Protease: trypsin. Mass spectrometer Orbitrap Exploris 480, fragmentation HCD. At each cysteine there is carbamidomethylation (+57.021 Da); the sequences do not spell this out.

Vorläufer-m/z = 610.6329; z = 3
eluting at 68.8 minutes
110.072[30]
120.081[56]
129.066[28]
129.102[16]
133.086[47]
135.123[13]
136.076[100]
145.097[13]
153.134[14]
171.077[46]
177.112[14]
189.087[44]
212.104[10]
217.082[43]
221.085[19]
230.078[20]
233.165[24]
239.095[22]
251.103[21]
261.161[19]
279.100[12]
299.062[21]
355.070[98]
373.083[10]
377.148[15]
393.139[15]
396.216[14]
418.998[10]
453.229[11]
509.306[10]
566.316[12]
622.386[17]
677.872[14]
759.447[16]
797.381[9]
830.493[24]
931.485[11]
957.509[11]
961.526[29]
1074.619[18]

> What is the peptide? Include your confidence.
{"TDYDNFLMAHLINEK[Label:13C(6)]": 0.99}

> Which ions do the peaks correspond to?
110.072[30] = immonium H
120.081[56] = immonium F
129.066[28] = n/a
129.102[16] = n/a
133.086[47] = n/a
135.123[13] = y1-H2O
136.076[100] = immonium Y
145.097[13] = n/a
153.134[14] = y1
171.077[46] = n/a
177.112[14] = n/a
189.087[44] = a2
212.104[10] = n/a
217.082[43] = b2
221.085[19] = n/a
230.078[20] = internal DN
233.165[24] = internal FL-CO
239.095[22] = n/a
251.103[21] = internal DY-CO
261.161[19] = internal FL
279.100[12] = internal DY
299.062[21] = n/a
355.070[98] = n/a
373.083[10] = n/a
377.148[15] = internal DNF
393.139[15] = internal YDN
396.216[14] = y3
418.998[10] = n/a
453.229[11] = internal LMAH
509.306[10] = y4
566.316[12] = n/a
622.386[17] = y5
677.872[14] = n/a
759.447[16] = y6
797.381[9] = n/a
830.493[24] = y7
931.485[11] = n/a
957.509[11] = n/a
961.526[29] = y8
1074.619[18] = y9

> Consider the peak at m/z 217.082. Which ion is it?
mz=217.082; ion=b2; description=the first 2 residues (TD), charge 1+